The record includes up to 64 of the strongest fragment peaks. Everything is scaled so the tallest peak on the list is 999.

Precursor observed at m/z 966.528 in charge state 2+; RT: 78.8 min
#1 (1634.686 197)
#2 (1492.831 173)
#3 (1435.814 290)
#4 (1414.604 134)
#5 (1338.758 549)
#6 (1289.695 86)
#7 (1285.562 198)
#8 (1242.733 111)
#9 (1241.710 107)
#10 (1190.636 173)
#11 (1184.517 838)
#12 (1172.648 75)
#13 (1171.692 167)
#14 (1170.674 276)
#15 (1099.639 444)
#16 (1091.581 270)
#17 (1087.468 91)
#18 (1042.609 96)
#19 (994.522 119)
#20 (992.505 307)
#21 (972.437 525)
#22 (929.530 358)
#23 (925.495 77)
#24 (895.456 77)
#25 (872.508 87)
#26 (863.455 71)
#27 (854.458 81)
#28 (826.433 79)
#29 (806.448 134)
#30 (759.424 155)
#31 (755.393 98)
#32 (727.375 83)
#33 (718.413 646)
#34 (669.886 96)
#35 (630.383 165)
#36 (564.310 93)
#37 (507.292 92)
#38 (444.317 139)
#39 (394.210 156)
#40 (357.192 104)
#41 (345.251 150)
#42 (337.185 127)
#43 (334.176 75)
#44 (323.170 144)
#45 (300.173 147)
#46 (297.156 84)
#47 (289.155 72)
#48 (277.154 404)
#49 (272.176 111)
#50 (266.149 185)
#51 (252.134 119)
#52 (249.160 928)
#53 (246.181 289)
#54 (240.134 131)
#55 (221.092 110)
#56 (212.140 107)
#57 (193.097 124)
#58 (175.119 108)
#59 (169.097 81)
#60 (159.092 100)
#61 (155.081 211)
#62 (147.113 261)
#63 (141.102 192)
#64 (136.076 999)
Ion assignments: y1 +K at 147.113 | y2 +V at 246.181 | y3 +V at 345.251 | y4 +V at 444.317 | y6 +GE at 630.383 | y7 +E at 759.424 | y8 +I at 872.508 | y9 +G at 929.530 | y10 +L at 1042.609 | y11 +G at 1099.639 | y12 +A at 1170.674 | y13 +A at 1241.710 | y14 +P at 1338.758 | y14^2 at 669.886 | y15 +P at 1435.814 | y15^2 at 718.413 | y16 +G at 1492.831 | b2 +YL at 277.154 | a2 at 249.160 | int(PA-CO) at 141.102 | int(GP) at 155.081 | int(PA) at 169.097 | int(YG-CO) at 193.097 | int(YG) at 221.092 | int(PAA) at 240.134 | int(GPP) at 252.134 | int(PPA) at 266.149 | int(PAAG) at 297.156 | int(GPPA) at 323.170 | int(LYG) at 334.176 | int(PPAA) at 337.185 | int(PPAAG) at 394.210 | int(PPAAGL) at 507.292 | immonium Y at 136.076
Interpretation: YLYGPPAAGLGIEGEVVVK, probability 0.65 or YLYGPPAAGLGLEGEVVVK, probability 0.30
Observed mass: 1931.041 Da
Likely also present: IWGYETPDGSFAQFC(cam)R (2+), giving y1 at 175.119 | b2 at 300.173 | b3 at 357.192 | y8 at 972.437 | y9 at 1087.468 | y10 at 1184.517 | y11 at 1285.562 | y12 at 1414.604 | y14 at 1634.686

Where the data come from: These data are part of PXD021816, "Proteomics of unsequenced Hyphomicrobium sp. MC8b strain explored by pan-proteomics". Organism: Hyphomicrobium sp. MC8b. Recorded for this sample: strain: MC8b; material: cells; medium: mineral minimal medium; time: exponential phase; genome: PRJEB40967. The protease here was trypsin. Which instrument? Q Exactive HF.